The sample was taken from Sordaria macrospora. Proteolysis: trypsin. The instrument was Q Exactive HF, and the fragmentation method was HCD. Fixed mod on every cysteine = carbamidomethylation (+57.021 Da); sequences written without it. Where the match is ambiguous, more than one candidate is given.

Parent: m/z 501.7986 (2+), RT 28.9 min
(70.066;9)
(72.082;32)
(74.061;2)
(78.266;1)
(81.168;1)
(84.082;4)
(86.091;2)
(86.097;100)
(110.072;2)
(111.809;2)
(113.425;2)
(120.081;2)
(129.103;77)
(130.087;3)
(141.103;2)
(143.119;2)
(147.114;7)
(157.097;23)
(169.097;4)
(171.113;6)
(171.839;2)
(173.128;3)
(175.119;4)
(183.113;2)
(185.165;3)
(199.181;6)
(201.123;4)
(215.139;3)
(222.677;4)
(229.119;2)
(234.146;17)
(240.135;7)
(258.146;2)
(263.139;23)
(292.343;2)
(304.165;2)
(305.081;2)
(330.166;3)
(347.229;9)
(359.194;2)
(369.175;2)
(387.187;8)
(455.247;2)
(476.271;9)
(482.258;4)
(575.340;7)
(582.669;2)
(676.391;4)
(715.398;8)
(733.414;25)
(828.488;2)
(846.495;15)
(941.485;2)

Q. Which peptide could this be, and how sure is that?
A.
#1 GVLGTVEISK | 99%

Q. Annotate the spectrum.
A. 86.097 -> immonium L/I; 129.103 -> a2; 72.082 -> immonium V; 733.414 -> y7; 157.097 -> b2; 234.146 -> y2; 846.495 -> y8; 347.229 -> y3; 476.271 -> y4; 387.187 -> int(GTVE); 715.398 -> y7-H2O; 240.135 -> int(GTV-H2O); 147.114 -> y1; 575.340 -> y5; 171.113 -> int(LG); 84.082 -> immonium K-NH3; 676.391 -> y6; 201.123 -> int(TV); 130.087 -> y1-NH3; 330.166 -> int(TVE); 173.128 -> int(TV-CO); 258.146 -> int(GTV); 183.113 -> int(TV-H2O); 229.119 -> int(VE); 74.061 -> immonium T; 828.488 -> y8-H2O; 143.119 -> int(LG-CO)

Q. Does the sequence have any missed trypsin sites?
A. No missed sites.

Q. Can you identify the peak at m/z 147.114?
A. That peak, m/z 147.114, is y1: the last residue (K), charge 1+.